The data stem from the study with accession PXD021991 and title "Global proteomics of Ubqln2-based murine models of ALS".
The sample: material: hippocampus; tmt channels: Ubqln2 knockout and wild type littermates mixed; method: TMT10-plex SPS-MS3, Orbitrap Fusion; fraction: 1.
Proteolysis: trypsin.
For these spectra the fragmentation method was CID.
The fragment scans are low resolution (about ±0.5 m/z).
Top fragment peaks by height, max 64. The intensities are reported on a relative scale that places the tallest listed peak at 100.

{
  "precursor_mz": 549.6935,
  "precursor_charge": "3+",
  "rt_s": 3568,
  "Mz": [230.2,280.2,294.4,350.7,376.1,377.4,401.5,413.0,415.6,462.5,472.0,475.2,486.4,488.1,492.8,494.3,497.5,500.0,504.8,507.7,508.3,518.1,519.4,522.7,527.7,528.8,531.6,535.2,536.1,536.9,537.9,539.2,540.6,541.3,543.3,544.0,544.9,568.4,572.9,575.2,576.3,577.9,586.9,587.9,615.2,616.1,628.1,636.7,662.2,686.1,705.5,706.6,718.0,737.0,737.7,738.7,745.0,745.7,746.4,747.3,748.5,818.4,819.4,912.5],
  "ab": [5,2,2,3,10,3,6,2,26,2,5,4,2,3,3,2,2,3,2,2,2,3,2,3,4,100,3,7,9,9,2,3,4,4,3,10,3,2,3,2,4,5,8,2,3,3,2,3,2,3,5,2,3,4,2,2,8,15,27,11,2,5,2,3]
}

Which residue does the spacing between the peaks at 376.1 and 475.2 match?
Spacing 99.1 -> valine (V), residue mass 99.1.

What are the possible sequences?
(tmt)-K(tmt)LELETVK(tmt) [0.99]

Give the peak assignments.
376.1 -> y(1), 415.6 -> b(3)^2+, 475.2 -> y(2), 536.1 -> b(5)^2+, 576.3 -> y(3), 586.9 -> b(6)^2+, 818.4 -> y(5), 819.4 -> y(5) 13C

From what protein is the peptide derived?
Band 4.1-like protein 4B (EPB41L4B, Q9H329, Homo sapiens), residues 563 to 570; the same sequence is also encoded elsewhere (other genes: 1).

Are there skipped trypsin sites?
1 (after K1).

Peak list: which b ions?
b3, b5 and b6.

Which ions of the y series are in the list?
y1, y2, y3 and y5.